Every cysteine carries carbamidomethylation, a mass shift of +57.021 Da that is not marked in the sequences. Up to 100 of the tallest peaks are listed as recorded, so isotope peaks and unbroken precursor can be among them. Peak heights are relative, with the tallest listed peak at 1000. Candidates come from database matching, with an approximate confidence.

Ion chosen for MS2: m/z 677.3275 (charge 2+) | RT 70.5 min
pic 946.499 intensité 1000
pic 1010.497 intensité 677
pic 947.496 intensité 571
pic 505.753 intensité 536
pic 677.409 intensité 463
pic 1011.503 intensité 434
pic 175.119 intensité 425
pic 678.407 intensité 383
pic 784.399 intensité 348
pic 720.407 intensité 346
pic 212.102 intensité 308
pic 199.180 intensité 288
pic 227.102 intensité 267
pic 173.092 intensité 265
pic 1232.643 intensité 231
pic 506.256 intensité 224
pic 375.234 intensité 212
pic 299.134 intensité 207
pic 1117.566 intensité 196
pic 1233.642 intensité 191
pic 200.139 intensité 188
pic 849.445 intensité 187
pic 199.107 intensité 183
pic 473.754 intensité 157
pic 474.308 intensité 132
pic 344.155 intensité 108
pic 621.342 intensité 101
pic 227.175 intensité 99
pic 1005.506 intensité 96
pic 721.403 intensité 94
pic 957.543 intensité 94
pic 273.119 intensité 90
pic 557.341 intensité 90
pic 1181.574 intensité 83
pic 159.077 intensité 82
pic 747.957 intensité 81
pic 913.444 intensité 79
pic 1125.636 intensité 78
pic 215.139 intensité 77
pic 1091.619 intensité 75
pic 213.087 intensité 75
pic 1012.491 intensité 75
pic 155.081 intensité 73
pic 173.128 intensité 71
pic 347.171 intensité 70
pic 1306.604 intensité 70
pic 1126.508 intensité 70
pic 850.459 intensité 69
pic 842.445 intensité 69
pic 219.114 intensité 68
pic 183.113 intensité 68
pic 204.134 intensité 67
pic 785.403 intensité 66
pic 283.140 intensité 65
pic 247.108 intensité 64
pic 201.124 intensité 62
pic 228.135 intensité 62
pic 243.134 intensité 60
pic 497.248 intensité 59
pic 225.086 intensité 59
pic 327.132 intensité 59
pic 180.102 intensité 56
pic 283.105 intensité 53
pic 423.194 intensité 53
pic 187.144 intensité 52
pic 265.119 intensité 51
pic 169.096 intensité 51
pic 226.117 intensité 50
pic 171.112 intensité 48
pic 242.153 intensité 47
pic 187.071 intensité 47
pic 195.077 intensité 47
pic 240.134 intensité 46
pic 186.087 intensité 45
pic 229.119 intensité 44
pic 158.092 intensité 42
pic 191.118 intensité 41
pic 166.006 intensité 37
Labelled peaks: y1 (175.119) | y3 (375.234) | y4 (474.308) | y5 (621.342) | y6 (784.399) | y7 (913.444) | y8 (1010.497) | y8²⁺ (505.753) | y10 (1181.574) | b2 (173.092) | b4 (344.155) | y1-NH3 (158.092) | y5-CH4SO (557.341) | y6-CH4SO (720.407) | y7-CH4SO (849.445) | y8-CH4SO (946.499) | y8-CH4SO²⁺ (473.754) | y10-CH4SO (1117.566) | b2-H2O (155.081) | b3-H2O (212.102) | b4-NH3 (327.132) | b5-H2O (423.194) | int TGN (273.119) | y8²⁺ isotope (506.256) | y6 isotope (785.403) | y8-CH4SO isotope (947.496) | y8 isotope (1011.503)
Candidate sequences:
1) ATGNPEYM[Oxidation]VSIR (prob. 99%)
Modified residues: oxidation on M8
Monoisotopic mass: 1352.6395 Da
Share of listed intensity explained: 57%
Bonds covered: 8 of 11
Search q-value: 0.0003

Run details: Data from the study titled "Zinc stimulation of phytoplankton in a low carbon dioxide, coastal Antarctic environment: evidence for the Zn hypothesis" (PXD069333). Experimental condition: organism: marine phytoplankton community (marine metagenome); material: seawater particulate biomass on GFF filter; setting: coastal Antarctic surface ocean, shipboard incubation; treatment: unamended control. The digest was prepared with trypsin. Data acquired on Orbitrap Fusion.